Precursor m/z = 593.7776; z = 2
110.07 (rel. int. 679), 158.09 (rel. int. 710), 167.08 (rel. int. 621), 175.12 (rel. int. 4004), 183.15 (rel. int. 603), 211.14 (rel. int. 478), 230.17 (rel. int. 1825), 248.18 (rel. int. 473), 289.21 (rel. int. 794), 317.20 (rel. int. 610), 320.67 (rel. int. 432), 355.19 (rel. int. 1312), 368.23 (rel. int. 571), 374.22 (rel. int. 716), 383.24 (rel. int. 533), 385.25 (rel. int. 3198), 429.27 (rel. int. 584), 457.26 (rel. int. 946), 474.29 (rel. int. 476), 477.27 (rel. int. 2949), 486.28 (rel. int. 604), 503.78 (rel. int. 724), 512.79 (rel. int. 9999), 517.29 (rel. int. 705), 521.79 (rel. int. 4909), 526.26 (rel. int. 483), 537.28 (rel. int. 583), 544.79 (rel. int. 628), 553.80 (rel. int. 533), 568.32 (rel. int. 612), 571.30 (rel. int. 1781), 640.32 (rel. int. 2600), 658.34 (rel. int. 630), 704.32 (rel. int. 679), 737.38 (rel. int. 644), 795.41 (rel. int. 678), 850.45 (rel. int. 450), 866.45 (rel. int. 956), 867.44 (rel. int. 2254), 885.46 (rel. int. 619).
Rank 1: (+229.16)-SGM(+15.99)NS(+79.97)PLR
Confidence: very high
Alternative assignments: none
Modified residues: a TMT 6/10/11-plex tag on the N-terminus, oxidation on M3 and phosphorylation on S5
Theoretical neutral mass: 1185.5416 Da
Organism: Homo sapiens
Neutral mass: 1185.541 Da
Order taken from the database: M3-S5, P6-L7
Peaks accounted for: 175.12: y1; 385.25: y3; 317.20: b1; 374.22: b2; 158.09: y1-NH3; 368.23: y3-NH3; 568.32: y5-H3PO4; 457.26: b3-CH4SO; 571.30: b4-CH4SO; 704.32: b5-H3PO4; 289.21: a1; 544.79: p-H3PO4^2; 230.17: cleaved tag

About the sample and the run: Source species: Homo sapiens. enzyme=trypsin. Acquisition was done on Q Exactive.